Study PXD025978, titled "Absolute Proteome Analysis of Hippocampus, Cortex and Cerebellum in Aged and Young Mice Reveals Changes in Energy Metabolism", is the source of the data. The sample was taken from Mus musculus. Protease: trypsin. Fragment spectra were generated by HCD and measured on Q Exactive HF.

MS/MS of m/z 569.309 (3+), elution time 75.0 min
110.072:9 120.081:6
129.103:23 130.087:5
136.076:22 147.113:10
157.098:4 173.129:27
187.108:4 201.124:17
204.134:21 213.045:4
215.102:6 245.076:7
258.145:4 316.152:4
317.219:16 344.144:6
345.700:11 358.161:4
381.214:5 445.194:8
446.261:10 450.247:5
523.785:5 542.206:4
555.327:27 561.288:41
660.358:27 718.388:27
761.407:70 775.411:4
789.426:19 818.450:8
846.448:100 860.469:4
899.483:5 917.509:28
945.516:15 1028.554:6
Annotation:
129.10	y1-H2O
130.09	y1-NH3
136.08	Imm-Y
147.11	y1
157.10	int(GV)
173.13	int(VT-CO)
187.11	y2-NH3
201.12	int(VT)
204.13	y2
215.10	int(VD)
245.08	int(DE)
258.15	int(GVT)
316.15	int(TVD)
317.22	y3
344.14	int(VDE)
358.16	int(DEL)
445.19	int(TVDE)
446.26	y4
450.25	y9-H2O^2+
523.79	b10^2+
555.33	b5
561.29	y5
660.36	y6
718.39	b6
761.41	y7
789.43	b7
818.45	a8
846.45	b8
860.47	y8
899.48	y9-H2O
945.52	b9
1028.55	b10-H2O
Interpretation: ALRVDYAGVTVDELGK
Confidence: confident
Formula: C75H124N20O25
Theoretical neutral mass: 1704.9046 Da
Bonds covered: 11 of 15
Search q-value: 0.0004